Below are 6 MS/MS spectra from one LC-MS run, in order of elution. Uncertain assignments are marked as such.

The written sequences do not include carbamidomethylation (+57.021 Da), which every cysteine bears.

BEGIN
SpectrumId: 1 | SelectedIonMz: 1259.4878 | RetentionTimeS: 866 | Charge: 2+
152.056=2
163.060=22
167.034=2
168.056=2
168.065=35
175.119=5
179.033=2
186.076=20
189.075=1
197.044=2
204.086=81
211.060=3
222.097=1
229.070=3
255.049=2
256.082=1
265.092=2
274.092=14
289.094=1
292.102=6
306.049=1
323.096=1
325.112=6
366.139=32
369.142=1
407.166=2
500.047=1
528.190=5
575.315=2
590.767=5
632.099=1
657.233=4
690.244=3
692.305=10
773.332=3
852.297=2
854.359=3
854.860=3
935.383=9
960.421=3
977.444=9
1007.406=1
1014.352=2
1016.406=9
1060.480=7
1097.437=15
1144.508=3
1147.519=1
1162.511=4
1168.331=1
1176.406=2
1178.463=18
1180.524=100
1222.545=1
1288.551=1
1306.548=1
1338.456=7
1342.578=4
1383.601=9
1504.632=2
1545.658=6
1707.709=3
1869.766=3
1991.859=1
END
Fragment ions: [(175.119, "y1"), (575.315, "y5"), (289.094, "b3"), (168.065, "oxonium HexNAc-2H2O"), (186.076, "oxonium HexNAc-H2O"), (204.086, "oxonium HexNAc"), (366.139, "oxonium HexHexNAc"), (528.190, "oxonium Hex2HexNAc"), (590.767, "Y1++"), (692.305, "Y2++"), (773.332, "Y3++"), (854.359, "Y4++"), (935.383, "Y5++"), (977.444, "Y0"), (1180.524, "Y1"), (1383.601, "Y2"), (1545.658, "Y3"), (1707.709, "Y4"), (1869.766, "Y5"), (854.860, "Y4++ isotope")]
Peptide call: CGANGTIER plus an N-glycan near 1541 Da; its composition is open
Estimated probability: 90%
Lower-ranked matches: none

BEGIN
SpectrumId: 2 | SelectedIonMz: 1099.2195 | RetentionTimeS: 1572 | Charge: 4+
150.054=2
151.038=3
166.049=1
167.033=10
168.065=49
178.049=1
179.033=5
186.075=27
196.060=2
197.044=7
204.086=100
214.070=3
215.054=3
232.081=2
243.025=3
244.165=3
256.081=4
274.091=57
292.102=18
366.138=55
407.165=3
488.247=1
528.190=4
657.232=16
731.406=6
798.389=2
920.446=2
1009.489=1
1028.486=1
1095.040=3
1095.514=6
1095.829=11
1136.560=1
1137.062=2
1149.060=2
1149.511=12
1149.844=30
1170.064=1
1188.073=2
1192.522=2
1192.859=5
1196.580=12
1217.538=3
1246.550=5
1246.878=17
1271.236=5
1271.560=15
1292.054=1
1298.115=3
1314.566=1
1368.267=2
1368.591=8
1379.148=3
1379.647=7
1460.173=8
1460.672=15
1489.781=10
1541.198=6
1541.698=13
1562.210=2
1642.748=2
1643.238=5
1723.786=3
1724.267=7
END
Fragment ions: none made
Peptide call: no reliable match

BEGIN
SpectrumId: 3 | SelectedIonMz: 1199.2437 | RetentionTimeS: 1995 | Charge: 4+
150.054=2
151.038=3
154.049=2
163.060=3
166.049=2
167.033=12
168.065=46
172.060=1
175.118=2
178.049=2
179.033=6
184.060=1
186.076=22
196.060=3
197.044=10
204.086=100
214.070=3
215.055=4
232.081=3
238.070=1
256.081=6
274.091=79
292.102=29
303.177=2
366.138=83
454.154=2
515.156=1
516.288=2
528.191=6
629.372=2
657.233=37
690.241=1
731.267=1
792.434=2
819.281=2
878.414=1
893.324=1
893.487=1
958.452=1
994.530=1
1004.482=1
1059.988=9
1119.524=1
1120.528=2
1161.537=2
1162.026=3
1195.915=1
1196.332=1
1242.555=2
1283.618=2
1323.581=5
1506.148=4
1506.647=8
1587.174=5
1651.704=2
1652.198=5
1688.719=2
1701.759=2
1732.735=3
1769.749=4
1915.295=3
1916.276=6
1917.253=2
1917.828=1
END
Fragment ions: [(175.118, "y1"), (303.177, "y2"), (516.288, "y4"), (629.372, "y5"), (792.434, "y6"), (893.487, "y7"), (994.530, "y8"), (515.156, "b4-NH3"), (168.065, "oxonium HexNAc-2H2O"), (186.076, "oxonium HexNAc-H2O"), (204.086, "oxonium HexNAc"), (274.091, "oxonium NeuAc-H2O"), (292.102, "oxonium NeuAc"), (366.138, "oxonium HexHexNAc"), (528.191, "oxonium Hex2HexNAc"), (657.233, "oxonium HexHexNAcNeuAc"), (958.452, "Y0++"), (1059.988, "Y1++"), (1161.537, "Y2++"), (1242.555, "Y3++"), (1323.581, "Y4++")]
Peptide call: QDQCIYNTTYLNVQR with an N-glycan of about 2878 Da, composition not settled
Estimated probability: 90%
Lower-ranked matches: none

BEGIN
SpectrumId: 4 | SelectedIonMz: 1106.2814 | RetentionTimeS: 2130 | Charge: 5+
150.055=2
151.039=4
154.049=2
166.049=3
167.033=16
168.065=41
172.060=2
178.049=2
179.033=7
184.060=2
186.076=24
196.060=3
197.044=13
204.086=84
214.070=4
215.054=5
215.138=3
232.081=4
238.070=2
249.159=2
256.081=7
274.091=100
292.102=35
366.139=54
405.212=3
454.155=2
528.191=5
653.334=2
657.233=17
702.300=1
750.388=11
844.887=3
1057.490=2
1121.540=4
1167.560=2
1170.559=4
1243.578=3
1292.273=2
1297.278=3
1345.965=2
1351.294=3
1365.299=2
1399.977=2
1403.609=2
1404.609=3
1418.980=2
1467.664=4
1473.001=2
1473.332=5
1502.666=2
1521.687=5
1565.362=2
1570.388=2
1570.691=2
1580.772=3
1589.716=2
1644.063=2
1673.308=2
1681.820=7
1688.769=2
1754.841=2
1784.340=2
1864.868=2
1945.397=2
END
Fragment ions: [(653.334, "y6"), (750.388, "y7"), (1057.490, "y9"), (1403.609, "y13"), (702.300, "y13++"), (1502.666, "y14"), (1688.769, "y16"), (844.887, "y16++"), (405.212, "b3"), (249.159, "a2"), (168.065, "oxonium HexNAc-2H2O"), (186.076, "oxonium HexNAc-H2O"), (204.086, "oxonium HexNAc"), (274.091, "oxonium NeuAc-H2O"), (292.102, "oxonium NeuAc"), (366.139, "oxonium HexHexNAc"), (528.191, "oxonium Hex2HexNAc"), (657.233, "oxonium HexHexNAcNeuAc"), (1121.540, "Y1+++"), (1297.278, "Y4+++"), (1351.294, "Y5+++"), (1681.820, "Y1++"), (1754.841, "Y1+Fuc++"), (1945.397, "Y4++"), (1404.609, "y13 isotope")]
Peptide call: YIQVVYLHNNNISVVGSSDFCPPGHNTK, glycosylated (about 2368 Da of glycan, composition uncertain)
Estimated probability: 90%
Lower-ranked matches: none

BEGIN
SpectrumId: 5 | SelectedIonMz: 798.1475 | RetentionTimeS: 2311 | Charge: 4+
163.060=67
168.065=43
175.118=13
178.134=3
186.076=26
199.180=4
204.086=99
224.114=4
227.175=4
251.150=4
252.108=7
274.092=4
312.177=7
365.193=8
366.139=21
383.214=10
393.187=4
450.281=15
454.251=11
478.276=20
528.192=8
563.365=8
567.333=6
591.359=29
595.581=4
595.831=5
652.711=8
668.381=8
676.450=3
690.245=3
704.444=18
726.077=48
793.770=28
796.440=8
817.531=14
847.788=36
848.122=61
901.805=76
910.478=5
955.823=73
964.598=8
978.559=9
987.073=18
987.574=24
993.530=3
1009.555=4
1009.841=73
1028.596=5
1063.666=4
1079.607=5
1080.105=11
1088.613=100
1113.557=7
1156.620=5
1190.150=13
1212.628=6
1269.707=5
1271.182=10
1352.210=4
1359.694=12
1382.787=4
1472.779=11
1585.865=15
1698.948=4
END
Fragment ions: [(175.118, "y1"), (312.177, "y2"), (383.214, "y3"), (454.251, "y4"), (567.333, "y5"), (668.381, "y6"), (796.440, "y7"), (910.478, "y8"), (1009.555, "y9"), (1156.620, "y10"), (1269.707, "y11"), (1382.787, "y12"), (227.175, "b2"), (478.276, "b4"), (591.359, "b5"), (704.444, "b6"), (817.531, "b7"), (964.598, "b8"), (1063.666, "b9"), (199.180, "a2"), (450.281, "a4"), (563.365, "a5"), (676.450, "a6"), (168.065, "oxonium HexNAc-2H2O"), (186.076, "oxonium HexNAc-H2O"), (204.086, "oxonium HexNAc"), (366.139, "oxonium HexHexNAc"), (528.192, "oxonium Hex2HexNAc"), (595.581, "Y2++++"), (726.077, "Y1+++"), (793.770, "Y2+++"), (847.788, "Y3+++"), (901.805, "Y4+++"), (955.823, "Y5+++"), (987.073, "Y0++"), (1088.613, "Y1++"), (1190.150, "Y2++"), (1271.182, "Y3++"), (1352.210, "Y4++"), (224.114, "int. NH-CO"), (251.150, "int. HL"), (252.108, "int. NH"), (365.193, "int. LNH"), (595.831, "Y2++++ isotope"), (848.122, "Y3+++ isotope"), (987.574, "Y0++ isotope")]
Peptide call: ILNHLLLFVN(+1216.42)QTLAAHR
Estimated probability: 90%
Lower-ranked matches: none
Molecular formula: C137H225N29O57; Precursor mass error: +0.3 ppm; Bonds covered: 14 of 16

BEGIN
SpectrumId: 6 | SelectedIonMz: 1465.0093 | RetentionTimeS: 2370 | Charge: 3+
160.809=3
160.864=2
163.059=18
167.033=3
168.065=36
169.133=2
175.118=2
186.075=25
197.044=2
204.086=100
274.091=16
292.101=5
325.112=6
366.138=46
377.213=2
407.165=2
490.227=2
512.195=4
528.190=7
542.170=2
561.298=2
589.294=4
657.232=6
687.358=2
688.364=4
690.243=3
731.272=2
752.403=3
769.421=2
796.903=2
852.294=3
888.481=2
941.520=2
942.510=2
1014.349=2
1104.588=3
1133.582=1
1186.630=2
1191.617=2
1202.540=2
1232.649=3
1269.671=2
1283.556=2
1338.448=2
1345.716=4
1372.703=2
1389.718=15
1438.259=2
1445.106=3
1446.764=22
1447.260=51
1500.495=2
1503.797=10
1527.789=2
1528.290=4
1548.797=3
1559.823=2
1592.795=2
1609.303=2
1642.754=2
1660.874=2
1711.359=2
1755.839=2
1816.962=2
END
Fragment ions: none made
Peptide call: unassigned

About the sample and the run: Tissue samples come in paired C and N pieces from nine donors (G2–G10), possibly cancer and adjacent normal tissue. Plasma and RB samples were processed in triplicate with additional pretreatment variants (SMSC, RPR). The protease here was trypsin. Fragmentation method: HCD.